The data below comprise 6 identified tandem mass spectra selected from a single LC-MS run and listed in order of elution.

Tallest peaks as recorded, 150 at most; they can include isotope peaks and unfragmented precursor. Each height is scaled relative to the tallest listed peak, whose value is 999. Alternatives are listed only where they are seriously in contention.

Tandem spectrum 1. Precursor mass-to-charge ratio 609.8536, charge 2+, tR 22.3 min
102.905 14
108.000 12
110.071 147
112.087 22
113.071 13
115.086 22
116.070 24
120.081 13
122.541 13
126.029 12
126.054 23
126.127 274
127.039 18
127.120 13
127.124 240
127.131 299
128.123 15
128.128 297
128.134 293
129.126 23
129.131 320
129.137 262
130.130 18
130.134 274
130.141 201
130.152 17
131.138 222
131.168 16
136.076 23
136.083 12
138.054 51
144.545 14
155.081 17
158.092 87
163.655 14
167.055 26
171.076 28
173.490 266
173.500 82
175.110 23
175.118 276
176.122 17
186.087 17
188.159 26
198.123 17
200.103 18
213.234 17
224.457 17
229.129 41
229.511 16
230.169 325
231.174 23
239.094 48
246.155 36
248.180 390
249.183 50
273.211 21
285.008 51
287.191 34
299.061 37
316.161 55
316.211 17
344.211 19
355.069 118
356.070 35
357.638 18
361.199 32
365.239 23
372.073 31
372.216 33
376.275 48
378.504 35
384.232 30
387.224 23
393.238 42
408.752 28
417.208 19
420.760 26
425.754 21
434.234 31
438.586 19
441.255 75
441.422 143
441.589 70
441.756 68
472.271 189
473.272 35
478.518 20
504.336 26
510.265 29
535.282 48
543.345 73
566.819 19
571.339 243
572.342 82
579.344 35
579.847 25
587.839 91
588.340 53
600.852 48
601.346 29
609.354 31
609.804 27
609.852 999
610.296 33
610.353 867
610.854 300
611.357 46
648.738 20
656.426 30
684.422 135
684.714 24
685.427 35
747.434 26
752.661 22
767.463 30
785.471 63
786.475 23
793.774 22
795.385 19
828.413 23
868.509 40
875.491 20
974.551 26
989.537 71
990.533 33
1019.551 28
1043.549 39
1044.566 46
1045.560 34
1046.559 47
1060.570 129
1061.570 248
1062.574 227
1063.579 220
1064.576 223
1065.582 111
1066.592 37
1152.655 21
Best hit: (+229.16)-GGQVITTSAR
ID confidence: 0.99
Calculated monoisotopic mass: 1217.6931 Da
Precursor neutral mass: 1217.693 Da
Assignments: 112.087 [R-NH3 immonium], 126.127 [tag reporter], 127.120 [tag reporter], 127.124 [tag reporter], 127.131 [tag reporter], 128.123 [tag reporter], 128.128 [tag reporter], 128.134 [tag reporter], 129.126 [tag reporter], 129.131 [tag reporter], 129.137 [tag reporter], 130.130 [tag reporter], 130.134 [tag reporter], 130.141 [tag reporter], 131.138 [tag reporter], 158.092 [y1-NH3], 175.118 [y1], 176.122 [y1 13C], 229.129 [y2-NH3], 230.169 [whole tag], 231.174 [whole tag 13C], 246.155 [y2], 287.191 [b1], 316.161 [y3-NH3], 344.211 [b2], 417.208 [y4-NH3], 434.234 [y4], 472.271 [b3], 473.272 [b3 13C], 535.282 [y5], 543.345 [a4], 571.339 [b4], 572.342 [b4 13C], 600.852 [p-H2O++], 609.852 [p++], 610.353 [p++ 13C], 610.854 [p++ 13C2], 611.357 [p++ 13C3], 656.426 [a5], 684.422 [b5], 685.427 [b5 13C], 747.434 [y7], 767.463 [b6-H2O], 785.471 [b6], 786.475 [b6 13C], 868.509 [b7-H2O], 875.491 [y8]

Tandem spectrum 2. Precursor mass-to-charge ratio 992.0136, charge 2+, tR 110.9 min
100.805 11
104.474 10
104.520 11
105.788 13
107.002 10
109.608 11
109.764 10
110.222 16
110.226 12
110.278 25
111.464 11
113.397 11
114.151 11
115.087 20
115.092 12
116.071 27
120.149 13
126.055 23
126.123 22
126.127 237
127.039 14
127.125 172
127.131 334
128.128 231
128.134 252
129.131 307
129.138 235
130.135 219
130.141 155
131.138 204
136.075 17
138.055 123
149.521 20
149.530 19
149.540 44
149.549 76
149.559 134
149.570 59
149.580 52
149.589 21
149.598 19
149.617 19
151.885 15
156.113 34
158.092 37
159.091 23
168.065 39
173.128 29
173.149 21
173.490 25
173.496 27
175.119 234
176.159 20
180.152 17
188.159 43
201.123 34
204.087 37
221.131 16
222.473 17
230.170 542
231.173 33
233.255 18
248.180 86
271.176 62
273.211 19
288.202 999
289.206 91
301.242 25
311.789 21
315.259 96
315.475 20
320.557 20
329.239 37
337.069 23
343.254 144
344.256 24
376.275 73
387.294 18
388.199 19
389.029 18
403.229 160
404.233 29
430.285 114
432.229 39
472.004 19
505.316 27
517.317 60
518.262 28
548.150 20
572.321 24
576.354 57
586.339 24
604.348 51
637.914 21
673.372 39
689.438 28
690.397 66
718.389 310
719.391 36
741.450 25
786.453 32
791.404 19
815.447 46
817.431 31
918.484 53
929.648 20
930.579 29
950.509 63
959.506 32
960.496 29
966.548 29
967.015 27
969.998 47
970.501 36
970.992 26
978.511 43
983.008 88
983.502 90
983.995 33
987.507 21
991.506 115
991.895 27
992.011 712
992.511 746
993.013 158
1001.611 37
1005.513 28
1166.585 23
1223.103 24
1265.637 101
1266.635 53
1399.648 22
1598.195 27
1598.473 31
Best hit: (+229.16)-ISSSNPYSTVTVDDIR
ID confidence: 0.99
Calculated monoisotopic mass: 1982.0159 Da
Taxon: Sus scrofa
Precursor neutral mass: 1982.013 Da
Assignments: 126.123 [tag reporter], 126.127 [tag reporter], 127.125 [tag reporter], 127.131 [tag reporter], 128.128 [tag reporter], 128.134 [tag reporter], 129.131 [tag reporter], 129.138 [tag reporter], 130.135 [tag reporter], 130.141 [tag reporter], 131.138 [tag reporter], 136.075 [Y immonium], 158.092 [y1-NH3], 173.128 [int. TV-CO], 175.119 [y1], 201.123 [int. TV], 230.170 [whole tag], 231.173 [whole tag 13C], 271.176 [y2-NH3], 288.202 [y2], 289.206 [y2 13C], 315.259 [a1], 343.254 [b1], 344.256 [b1 13C], 403.229 [y3], 404.233 [y3 13C], 430.285 [b2], 517.317 [b3], 518.262 [y4], 576.354 [a4], 586.339 [b4-H2O], 604.348 [b4], 690.397 [a5], 718.389 [b5], 719.391 [b5 13C], 815.447 [b6], 817.431 [y7], 918.484 [y8], 950.509 [a7], 960.496 [b7-H2O], 978.511 [b7], 983.008 [p-H2O++], 983.502 [p-H2O++ 13C], 983.995 [p-H2O++ 13C2], 987.507 [y9-H2O], 992.011 [p++], 992.511 [p++ 13C], 993.013 [p++ 13C2], 1005.513 [y9], 1166.585 [b9]

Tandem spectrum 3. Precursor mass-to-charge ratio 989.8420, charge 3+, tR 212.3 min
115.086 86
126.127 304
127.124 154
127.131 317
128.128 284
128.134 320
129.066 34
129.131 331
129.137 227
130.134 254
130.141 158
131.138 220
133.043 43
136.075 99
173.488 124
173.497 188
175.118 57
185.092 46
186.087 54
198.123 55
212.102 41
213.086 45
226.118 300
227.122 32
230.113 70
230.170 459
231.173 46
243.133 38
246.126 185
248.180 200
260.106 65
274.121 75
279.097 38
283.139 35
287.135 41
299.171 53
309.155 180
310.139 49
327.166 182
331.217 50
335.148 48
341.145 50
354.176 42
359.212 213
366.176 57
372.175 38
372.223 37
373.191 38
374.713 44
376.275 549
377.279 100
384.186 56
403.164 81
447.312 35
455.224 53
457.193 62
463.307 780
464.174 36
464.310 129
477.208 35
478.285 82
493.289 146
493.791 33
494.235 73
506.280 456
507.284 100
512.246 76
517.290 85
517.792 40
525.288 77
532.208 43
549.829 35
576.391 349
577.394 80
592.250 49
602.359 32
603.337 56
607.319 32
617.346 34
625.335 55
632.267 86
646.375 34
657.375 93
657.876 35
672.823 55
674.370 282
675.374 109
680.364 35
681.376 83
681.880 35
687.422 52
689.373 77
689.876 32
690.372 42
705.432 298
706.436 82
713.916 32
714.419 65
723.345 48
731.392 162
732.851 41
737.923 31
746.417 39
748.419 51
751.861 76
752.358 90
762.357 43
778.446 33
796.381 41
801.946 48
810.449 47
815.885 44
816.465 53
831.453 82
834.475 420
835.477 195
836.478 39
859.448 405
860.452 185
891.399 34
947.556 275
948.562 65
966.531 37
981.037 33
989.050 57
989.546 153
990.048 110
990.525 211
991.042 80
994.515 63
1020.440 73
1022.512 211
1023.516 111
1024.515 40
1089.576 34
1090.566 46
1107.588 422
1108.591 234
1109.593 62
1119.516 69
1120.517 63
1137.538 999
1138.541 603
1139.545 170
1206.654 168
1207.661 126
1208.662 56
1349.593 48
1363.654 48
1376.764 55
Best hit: (+229.16)-EFPAGQYDPQTGAGLVC(+57.02)IEELSK(+229.16)
ID confidence: 0.99
Calculated monoisotopic mass: 2966.5101 Da
Precursor neutral mass: 2966.504 Da
Assignments: 126.127 [tag reporter], 127.124 [tag reporter], 127.131 [tag reporter], 128.128 [tag reporter], 128.134 [tag reporter], 129.066 [int. AG], 129.131 [tag reporter], 129.137 [tag reporter], 130.134 [tag reporter], 130.141 [tag reporter], 131.138 [tag reporter], 133.043 [C(cam) immonium], 136.075 [Y immonium], 185.092 [int. DP-CO], 186.087 [int. GQ], 198.123 [int. PQ-CO], 212.102 [int. QT-H2O], 213.086 [int. DP], 226.118 [int. PQ], 227.122 [int. PQ 13C], 230.113 [int. QT], 230.170 [whole tag], 231.173 [whole tag 13C], 243.133 [int. IE], 246.126 [int. C(+57.02)I-CO], 260.106 [int. VC(+57.02)], 274.121 [int. C(+57.02)I], 279.097 [int. YD], 287.135 [int. QTG], 299.171 [int. GAGL], 309.155 [int. PQT-H2O], 327.166 [int. PQT], 331.217 [a1], 341.145 [int. DPQ], 354.176 [int. PAGQ], 359.212 [b1], 372.175 [int. IEE], 373.191 [int. LVC(+57.02)], 376.275 [y1], 377.279 [y1 13C], 384.186 [int. PQTG], 403.164 [int. C(+57.02)IE], 455.224 [int. PQTGA], 463.307 [y2], 464.174 [int. GQYD], 464.310 [y2 13C], 478.285 [a2], 506.280 [b2], 507.284 [b2 13C], 512.246 [int. PQTGAG], 532.208 [int. C(+57.02)IEE], 576.391 [y3], 577.394 [y3 13C], 603.337 [b3], 632.267 [int. PAGQYD], 646.375 [a4], 674.370 [b4], 675.374 [b4 13C], 687.422 [y4-H2O], 705.432 [y4], 706.436 [y4 13C], 731.392 [b5], 816.465 [y5-H2O], 831.453 [a6], 834.475 [y5], 835.477 [y5 13C], 836.478 [y5 13C2], 859.448 [b6], 860.452 [b6 13C], 947.556 [y6], 948.562 [y6 13C], 994.515 [a7], 1022.512 [b7], 1023.516 [b7 13C], 1024.515 [b7 13C2], 1089.576 [y7-H2O], 1090.566 [y7-NH3], 1107.588 [y7], 1108.591 [y7 13C], 1109.593 [y7 13C2], 1137.538 [b8], 1138.541 [b8 13C], 1139.545 [b8 13C2], 1206.654 [y8], 1207.661 [y8 13C], 1208.662 [y8 13C2], 1376.764 [y10]

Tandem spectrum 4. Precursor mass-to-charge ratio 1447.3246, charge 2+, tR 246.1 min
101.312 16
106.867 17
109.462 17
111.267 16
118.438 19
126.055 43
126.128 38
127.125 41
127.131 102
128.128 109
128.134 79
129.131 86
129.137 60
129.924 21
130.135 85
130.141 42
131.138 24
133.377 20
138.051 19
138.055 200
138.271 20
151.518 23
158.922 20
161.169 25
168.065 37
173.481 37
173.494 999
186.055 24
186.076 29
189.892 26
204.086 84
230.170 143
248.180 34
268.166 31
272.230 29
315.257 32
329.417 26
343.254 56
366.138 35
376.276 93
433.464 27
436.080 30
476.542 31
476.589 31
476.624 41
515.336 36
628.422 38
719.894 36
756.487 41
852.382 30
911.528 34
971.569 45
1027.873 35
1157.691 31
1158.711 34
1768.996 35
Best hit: (+229.16)-ITALQSAGVVVSMSPAQLGTTIYK(+229.16)
ID confidence: 0.90
Calculated monoisotopic mass: 2892.6400 Da
Taxon: Sus scrofa
Precursor neutral mass: 2892.635 Da
Assignments: 126.128 [tag reporter], 127.125 [tag reporter], 127.131 [tag reporter], 128.128 [tag reporter], 128.134 [tag reporter], 129.131 [tag reporter], 129.137 [tag reporter], 130.135 [tag reporter], 130.141 [tag reporter], 131.138 [tag reporter], 230.170 [whole tag], 315.257 [a1], 343.254 [b1], 376.276 [y1], 515.336 [b3], 628.422 [b4], 756.487 [b5], 911.528 [y6], 971.569 [b8]

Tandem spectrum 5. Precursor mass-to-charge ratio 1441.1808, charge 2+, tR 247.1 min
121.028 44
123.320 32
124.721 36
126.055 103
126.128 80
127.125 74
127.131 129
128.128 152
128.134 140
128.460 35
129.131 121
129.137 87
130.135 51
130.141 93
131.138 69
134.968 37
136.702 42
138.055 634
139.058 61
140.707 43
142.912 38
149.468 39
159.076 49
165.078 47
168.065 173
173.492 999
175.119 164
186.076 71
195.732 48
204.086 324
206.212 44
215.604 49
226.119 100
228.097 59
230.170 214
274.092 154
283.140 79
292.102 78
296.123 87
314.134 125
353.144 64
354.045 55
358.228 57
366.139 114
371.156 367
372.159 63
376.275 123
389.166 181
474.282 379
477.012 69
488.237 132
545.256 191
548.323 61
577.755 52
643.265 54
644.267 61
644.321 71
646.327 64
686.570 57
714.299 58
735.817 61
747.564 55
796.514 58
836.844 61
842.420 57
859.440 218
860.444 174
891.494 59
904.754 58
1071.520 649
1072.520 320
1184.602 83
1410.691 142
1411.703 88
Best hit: (+42.01)-TSTGVGVNPAGSSNEAPEIPDNVGDWLR
ID confidence: 0.90
Calculated monoisotopic mass: 2880.3526 Da
Taxon: Sus scrofa
Precursor neutral mass: 2880.347 Da
Assignments: 126.128 [tag reporter], 127.125 [tag reporter], 127.131 [tag reporter], 128.128 [tag reporter], 128.134 [tag reporter], 129.131 [tag reporter], 129.137 [tag reporter], 130.135 [tag reporter], 130.141 [tag reporter], 131.138 [tag reporter], 175.119 [y1], 226.119 [int. PAG], 283.140 [int. NPA], 314.134 [b3-H2O], 371.156 [b4-H2O], 372.159 [b4-H2O 13C], 389.166 [b4], 474.282 [y3], 488.237 [b5], 545.256 [b6], 644.321 [b7], 646.327 [y5], 842.420 [y7-NH3], 859.440 [y7], 860.444 [y7 13C], 1071.520 [y9], 1072.520 [y9 13C], 1184.602 [y10], 1410.691 [y12], 1411.703 [y12 13C]

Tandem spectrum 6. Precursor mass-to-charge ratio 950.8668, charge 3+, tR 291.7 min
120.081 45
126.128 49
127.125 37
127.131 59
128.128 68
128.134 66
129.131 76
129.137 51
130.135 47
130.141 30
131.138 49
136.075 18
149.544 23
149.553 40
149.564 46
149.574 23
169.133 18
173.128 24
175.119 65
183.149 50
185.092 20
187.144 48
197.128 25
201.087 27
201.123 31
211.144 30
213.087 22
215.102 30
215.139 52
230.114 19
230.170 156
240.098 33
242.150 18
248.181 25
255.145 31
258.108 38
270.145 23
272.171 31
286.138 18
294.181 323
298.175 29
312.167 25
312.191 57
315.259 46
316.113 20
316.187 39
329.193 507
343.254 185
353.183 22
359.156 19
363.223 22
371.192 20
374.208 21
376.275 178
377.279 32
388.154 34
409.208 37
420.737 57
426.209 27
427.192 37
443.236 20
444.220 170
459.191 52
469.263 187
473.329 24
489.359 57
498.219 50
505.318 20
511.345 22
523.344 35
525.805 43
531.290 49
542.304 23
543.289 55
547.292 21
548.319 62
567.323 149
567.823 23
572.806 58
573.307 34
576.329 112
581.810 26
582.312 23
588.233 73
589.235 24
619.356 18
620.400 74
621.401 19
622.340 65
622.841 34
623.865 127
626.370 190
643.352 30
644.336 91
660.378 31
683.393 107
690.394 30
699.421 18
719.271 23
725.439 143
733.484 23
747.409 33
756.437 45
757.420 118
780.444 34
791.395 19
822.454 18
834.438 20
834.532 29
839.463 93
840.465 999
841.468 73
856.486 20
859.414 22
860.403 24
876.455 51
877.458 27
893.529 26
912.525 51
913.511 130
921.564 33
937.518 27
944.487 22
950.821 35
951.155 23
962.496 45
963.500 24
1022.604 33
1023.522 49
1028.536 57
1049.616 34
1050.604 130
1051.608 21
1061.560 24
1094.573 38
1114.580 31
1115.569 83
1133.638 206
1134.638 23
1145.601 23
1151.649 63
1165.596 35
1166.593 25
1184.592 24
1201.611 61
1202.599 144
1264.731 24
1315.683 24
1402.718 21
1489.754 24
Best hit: (+229.16)-TSELSSQVTVVAEQLQSTIMLK(+229.16)
ID confidence: 0.90
Calculated monoisotopic mass: 2849.5826 Da
Precursor neutral mass: 2849.579 Da
Assignments: 126.128 [tag reporter], 127.125 [tag reporter], 127.131 [tag reporter], 128.128 [tag reporter], 128.134 [tag reporter], 129.131 [tag reporter], 129.137 [tag reporter], 130.135 [tag reporter], 130.141 [tag reporter], 131.138 [tag reporter], 230.170 [whole tag], 376.275 [y1], 377.279 [y1 13C], 489.359 [y2], 547.292 [b3], 620.400 [y3], 621.401 [y3 13C], 660.378 [b4], 733.484 [y4], 747.409 [b5], 834.438 [b6], 834.532 [y5], 921.564 [y6], 944.487 [b7-H2O], 962.496 [b7], 963.500 [b7 13C], 1049.616 [y7], 1061.560 [b8]

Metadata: The sample was sourced from Sus scrofa domesticus. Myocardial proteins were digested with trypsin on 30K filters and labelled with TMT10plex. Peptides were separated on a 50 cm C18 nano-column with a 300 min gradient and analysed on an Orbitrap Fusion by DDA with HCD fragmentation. The sample: strain: Large White; material: myocardial tissue. Proteolysis: trypsin. Instrument and fragmentation method: Orbitrap Fusion, HCD.